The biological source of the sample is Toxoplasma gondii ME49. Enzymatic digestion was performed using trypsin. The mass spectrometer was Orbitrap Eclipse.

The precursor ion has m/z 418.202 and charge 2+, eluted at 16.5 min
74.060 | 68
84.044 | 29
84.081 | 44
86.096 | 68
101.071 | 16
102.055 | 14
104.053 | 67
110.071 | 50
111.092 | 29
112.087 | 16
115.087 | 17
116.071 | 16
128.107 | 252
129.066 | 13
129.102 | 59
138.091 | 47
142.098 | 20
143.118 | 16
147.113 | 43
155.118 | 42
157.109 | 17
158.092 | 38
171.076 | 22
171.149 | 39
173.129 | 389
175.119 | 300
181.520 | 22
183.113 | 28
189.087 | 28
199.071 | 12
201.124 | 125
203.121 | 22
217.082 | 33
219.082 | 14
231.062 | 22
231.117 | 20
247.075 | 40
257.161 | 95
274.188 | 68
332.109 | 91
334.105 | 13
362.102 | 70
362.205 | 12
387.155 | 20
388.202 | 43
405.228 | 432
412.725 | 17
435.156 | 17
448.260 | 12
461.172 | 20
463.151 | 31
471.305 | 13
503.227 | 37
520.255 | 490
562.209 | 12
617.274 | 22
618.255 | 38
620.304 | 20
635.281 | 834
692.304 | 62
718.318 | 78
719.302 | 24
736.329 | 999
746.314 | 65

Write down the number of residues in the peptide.
7 residues in total.

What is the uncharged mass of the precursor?
834.389 Da = 2 × (m/z − 1.00728).

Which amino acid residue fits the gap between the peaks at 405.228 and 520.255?
A gap of 115.027 fits aspartate (D), residue mass 115.027.

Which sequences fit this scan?
VTDDMVR
Assignment confidence: 0.99

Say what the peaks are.
74.06: imm. T, 104.05: imm. M, 112.09: imm. R-NH3, 157.11: y1-H2O, 158.09: y1-NH3, 173.13: a2, 175.12: y1, 183.11: b2-H2O, 189.09: internal-TD-CO, 199.07: internal-TD-H2O, 201.12: b2, 203.12: internal-MV-CO, 217.08: internal-TD, 219.08: internal-DM-CO, 231.06: internal-DD, 231.12: internal-MV, 247.08: internal-DM, 257.16: y2-NH3, 274.19: y2, 332.11: internal-TDD, 362.10: internal-DDM, 388.20: y3-NH3, 405.23: y3, 461.17: internal-DDMV, 463.15: internal-TDDM, 503.23: y4-NH3, 520.26: y4, 617.27: y5-H2O, 618.26: y5-NH3, 635.28: y5, 718.32: y6-H2O, 719.30: y6-NH3, 736.33: y6

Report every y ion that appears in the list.
y1, y2, y3, y4, y5 and y6.